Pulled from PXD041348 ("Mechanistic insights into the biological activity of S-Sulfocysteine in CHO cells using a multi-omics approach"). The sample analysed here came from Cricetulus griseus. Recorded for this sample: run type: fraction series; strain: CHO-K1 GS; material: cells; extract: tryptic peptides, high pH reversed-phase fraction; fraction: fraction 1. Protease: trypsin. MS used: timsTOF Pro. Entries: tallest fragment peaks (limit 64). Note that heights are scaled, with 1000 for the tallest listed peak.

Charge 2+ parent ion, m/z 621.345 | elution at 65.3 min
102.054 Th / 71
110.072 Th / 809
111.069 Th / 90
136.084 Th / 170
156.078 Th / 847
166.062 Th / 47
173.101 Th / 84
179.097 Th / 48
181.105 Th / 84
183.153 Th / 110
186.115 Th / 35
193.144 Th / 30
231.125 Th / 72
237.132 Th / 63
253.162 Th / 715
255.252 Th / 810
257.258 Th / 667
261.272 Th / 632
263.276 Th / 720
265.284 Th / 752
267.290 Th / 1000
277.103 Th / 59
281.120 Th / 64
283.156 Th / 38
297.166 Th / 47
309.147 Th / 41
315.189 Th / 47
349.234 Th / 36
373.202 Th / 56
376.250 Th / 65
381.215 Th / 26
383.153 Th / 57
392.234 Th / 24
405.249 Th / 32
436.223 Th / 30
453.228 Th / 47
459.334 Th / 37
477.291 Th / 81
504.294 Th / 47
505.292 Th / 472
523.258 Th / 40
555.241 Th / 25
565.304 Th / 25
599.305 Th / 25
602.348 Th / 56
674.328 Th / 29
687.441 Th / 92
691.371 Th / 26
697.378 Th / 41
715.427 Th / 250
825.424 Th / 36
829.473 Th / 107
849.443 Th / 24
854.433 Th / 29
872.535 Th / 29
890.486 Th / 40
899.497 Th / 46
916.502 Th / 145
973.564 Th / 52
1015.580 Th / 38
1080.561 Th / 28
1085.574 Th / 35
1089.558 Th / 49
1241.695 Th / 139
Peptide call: (+304.21)-AEPLNSVAH
Estimated confidence: 99%
Matched intensity: 28%
Bonds covered: 8 of 8
Protein's organism: Cricetulus griseus
Order taken from the database: none
Matched peaks: 102.054 (imm. E), 110.072 (imm. H), 156.078 (y1), 376.250 (b1), 477.291 (a2), 505.292 (b2), 602.348 (b3), 715.427 (b4), 829.473 (b5), 916.502 (b6), 1015.580 (b7)